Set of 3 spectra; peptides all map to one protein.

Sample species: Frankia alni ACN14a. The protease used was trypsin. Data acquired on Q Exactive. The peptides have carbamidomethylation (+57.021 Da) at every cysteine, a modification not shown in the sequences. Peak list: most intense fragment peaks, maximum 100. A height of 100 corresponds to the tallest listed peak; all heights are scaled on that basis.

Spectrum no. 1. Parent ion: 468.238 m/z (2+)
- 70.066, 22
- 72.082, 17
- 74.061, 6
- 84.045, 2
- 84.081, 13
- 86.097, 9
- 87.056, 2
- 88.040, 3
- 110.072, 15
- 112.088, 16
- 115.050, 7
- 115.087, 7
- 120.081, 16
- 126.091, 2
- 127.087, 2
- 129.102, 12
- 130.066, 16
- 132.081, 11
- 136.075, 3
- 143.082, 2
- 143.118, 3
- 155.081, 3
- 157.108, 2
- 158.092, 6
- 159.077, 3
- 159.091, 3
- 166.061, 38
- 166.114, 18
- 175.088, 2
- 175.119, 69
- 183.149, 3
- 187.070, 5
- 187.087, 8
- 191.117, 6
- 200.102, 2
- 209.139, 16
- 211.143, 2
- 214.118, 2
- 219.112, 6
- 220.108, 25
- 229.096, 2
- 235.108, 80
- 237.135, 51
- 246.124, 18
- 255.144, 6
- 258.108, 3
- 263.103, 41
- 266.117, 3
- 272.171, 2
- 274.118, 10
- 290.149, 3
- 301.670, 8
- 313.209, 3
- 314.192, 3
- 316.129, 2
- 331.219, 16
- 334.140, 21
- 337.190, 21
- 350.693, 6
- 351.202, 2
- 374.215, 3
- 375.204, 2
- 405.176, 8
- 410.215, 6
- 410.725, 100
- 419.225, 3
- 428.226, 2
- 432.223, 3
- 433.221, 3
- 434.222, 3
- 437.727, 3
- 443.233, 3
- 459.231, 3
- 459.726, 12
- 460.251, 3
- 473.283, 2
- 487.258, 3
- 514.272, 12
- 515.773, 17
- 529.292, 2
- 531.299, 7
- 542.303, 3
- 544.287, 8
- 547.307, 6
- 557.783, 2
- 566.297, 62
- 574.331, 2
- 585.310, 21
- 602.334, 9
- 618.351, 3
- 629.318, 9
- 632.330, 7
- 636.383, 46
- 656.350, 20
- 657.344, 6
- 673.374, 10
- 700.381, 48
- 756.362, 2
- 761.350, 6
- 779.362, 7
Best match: DFAAAERR [very high]
Peak annotations:
imm. E-H2O: 84.045
a1: 88.040
imm. R-NH3: 112.088
internal-AA-CO: 115.087
imm. F: 120.081
internal-AA: 143.082
y1-H2O: 157.108
y1-NH3: 158.092
y1: 175.119
internal-FA-CO: 191.117
internal-AAA: 214.118
internal-FA: 219.112
a2: 235.108
b2: 263.103
internal-FAA: 290.149
y5++: 301.670
y2-H2O: 313.209
y2-NH3: 314.192
b3-H2O: 316.129
y2: 331.219
b3: 334.140
y6++: 337.190
b4: 405.176
y7++: 410.725
internal-AAER: 428.226
y3-NH3: 443.233
precursor-H2O++: 459.231
precursor-NH3++: 459.726
y4-NH3: 514.272
y4: 531.299
y5-NH3: 585.310
y5: 602.334
y6-NH3: 656.350
y6: 673.374
b7: 761.350
Probable second peptide in the scan: RIEGADNATVAQR, charge 3, m/z 467.58; its peaks: y3 374.215, y4 473.283, y5 574.331, b7 756.362

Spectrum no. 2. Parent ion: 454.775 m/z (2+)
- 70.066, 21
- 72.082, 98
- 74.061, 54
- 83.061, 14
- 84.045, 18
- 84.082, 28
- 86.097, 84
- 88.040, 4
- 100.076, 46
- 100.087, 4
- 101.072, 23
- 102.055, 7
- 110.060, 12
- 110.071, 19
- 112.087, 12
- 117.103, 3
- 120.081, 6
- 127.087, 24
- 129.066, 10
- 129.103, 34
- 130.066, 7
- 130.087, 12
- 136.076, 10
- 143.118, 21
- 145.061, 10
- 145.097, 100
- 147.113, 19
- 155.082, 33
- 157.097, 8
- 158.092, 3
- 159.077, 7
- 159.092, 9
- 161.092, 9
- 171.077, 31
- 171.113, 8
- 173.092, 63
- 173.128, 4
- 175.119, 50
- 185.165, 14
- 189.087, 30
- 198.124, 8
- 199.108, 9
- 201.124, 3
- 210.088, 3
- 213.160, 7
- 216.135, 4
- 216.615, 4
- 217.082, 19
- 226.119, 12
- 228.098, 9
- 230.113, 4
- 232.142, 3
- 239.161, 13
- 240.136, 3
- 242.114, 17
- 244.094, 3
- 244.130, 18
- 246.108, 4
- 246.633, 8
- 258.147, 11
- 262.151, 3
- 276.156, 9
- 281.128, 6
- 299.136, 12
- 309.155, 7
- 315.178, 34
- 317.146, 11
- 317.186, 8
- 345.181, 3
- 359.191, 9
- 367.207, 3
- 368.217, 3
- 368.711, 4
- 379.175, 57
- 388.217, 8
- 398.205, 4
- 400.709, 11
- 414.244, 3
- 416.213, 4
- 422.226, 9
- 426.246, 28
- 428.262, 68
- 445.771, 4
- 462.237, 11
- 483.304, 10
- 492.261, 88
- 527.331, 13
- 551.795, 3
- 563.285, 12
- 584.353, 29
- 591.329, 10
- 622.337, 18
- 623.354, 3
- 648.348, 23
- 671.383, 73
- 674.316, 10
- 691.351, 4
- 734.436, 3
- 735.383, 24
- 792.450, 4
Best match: VGIGRPPGR [high]
Peak annotations:
imm. P: 70.066
imm. V: 72.082
imm. L/I: 86.097
imm. R-NH3: 112.087
a2: 129.103
b2: 157.097
y1-NH3: 158.092
y1: 175.119
y2: 232.142
y7-NH3++: 368.217
y4: 426.246
precursor-H2O++: 445.771
b5: 483.304
y6-NH3: 622.337
b8: 734.436
y8-NH3: 792.450
Probable second peptide in the scan: ATSGVIGM[+15.9949]R, charge 2, m/z 454.24; its peaks: b2 173.092, b4 317.146, y3 379.175, b5 416.213, y4 492.261, y5 591.329, y6 648.348, y7 735.383

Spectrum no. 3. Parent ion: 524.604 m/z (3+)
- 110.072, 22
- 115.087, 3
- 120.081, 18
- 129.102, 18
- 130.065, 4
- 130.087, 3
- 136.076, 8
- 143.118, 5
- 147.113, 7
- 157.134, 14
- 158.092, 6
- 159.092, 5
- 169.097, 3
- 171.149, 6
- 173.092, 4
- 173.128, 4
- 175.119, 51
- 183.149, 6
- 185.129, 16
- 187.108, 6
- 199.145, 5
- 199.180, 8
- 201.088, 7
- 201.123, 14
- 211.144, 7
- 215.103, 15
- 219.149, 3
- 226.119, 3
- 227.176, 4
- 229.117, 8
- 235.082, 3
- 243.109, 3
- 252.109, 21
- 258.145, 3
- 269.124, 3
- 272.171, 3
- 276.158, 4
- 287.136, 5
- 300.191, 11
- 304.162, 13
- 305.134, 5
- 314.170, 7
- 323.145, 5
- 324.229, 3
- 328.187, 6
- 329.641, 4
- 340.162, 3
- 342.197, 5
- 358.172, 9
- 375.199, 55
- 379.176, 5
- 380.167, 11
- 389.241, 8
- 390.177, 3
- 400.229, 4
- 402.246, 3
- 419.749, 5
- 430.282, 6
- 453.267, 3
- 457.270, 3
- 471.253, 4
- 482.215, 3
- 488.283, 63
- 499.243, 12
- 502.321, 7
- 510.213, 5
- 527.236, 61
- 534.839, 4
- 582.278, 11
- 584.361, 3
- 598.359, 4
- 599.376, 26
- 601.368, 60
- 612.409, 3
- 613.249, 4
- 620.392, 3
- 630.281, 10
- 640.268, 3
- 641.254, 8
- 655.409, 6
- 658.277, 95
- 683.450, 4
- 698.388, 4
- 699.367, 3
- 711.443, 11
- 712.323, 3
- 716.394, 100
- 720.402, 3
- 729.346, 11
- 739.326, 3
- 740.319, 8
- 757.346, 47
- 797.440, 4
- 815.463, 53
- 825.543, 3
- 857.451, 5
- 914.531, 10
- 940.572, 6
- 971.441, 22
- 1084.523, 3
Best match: HNAGFMVVDLLAER [very high]
Peak annotations:
imm. H: 110.072
imm. F: 120.081
internal-LA-CO: 157.134
y1-NH3: 158.092
internal-VV-CO: 171.149
internal-AE-CO: 173.092
y1: 175.119
internal-LA: 185.129
internal-VD-CO: 187.108
internal-VV: 199.145
internal-LL-CO: 199.180
internal-AE: 201.088
internal-DL-CO: 201.123
internal-VD: 215.103
internal-LL: 227.176
internal-DL: 229.117
b2-NH3: 235.082
internal-NAG: 243.109
b2: 252.109
y2-NH3: 287.136
y2: 304.162
b3-H2O: 305.134
internal-VVD: 314.170
b3: 323.145
internal-VDL: 328.187
b6++: 329.641
y3-NH3: 358.172
y3: 375.199
b7++: 379.176
b4: 380.167
internal-NAGF: 390.177
y4-NH3: 471.253
y4: 488.283
a5: 499.243
b5-NH3: 510.213
b5: 527.236
y5: 601.368
a6: 630.281
b6-H2O: 640.268
b6-NH3: 641.254
b6: 658.277
y6-H2O: 698.388
y6-NH3: 699.367
y6: 716.394
a7: 729.346
b7-NH3: 740.319
b7: 757.346
y7: 815.463
y8: 914.531
b9: 971.441
b10: 1084.523

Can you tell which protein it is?
Peptidyl-tRNA hydrolase (pth, Q0RCD6).

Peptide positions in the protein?
HNAGFMVVDLLAER (28-41), VGIGRPPGR (140-148), DFAAAERR (158-165).

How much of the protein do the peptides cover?
Residues covered: 31; residues in the protein: 197; coverage: 16%.